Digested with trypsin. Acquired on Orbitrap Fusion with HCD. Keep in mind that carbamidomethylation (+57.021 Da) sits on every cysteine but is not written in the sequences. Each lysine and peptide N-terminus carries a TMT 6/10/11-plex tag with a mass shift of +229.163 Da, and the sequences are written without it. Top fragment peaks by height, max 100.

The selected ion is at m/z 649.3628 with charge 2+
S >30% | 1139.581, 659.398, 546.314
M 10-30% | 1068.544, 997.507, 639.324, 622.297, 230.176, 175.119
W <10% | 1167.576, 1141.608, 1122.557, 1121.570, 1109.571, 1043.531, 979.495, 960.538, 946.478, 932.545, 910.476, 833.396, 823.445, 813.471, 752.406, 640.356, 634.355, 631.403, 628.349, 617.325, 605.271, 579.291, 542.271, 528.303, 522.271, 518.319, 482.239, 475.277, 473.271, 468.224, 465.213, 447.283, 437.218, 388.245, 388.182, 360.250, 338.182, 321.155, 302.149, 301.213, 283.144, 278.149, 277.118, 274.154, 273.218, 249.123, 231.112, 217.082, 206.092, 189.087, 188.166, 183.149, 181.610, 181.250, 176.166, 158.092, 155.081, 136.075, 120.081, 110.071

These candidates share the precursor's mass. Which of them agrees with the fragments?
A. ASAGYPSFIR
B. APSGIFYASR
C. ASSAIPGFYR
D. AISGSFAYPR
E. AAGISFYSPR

ASSAIPGFYR, candidate C.

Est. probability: 99%
Peak identities: 175.119 y(1) +R, 338.182 y(2) +Y, 542.271 y(4) +GF, 639.324 y(5) +P, 752.406 y(6) +I, 823.445 y(7) +A, 910.476 y(8) +S, 997.507 y(9) +S, 475.277 b(3) +ASS, 546.314 b(4) +A, 659.398 b(5) +I, 813.471 b(7) +PG, 960.538 b(8) +F, 158.092 y(1)-17, 321.155 y(2)-17, 468.224 y(3)-17, 622.297 y(5)-17, 979.495 y(9)-18, 528.303 b(4)-18, 932.545 a(8), 640.356 parent-18^2+, 155.081 PG internal, 302.149 PGF internal, 465.213 PGFY internal, 120.081 imm(F), 136.075 imm(Y)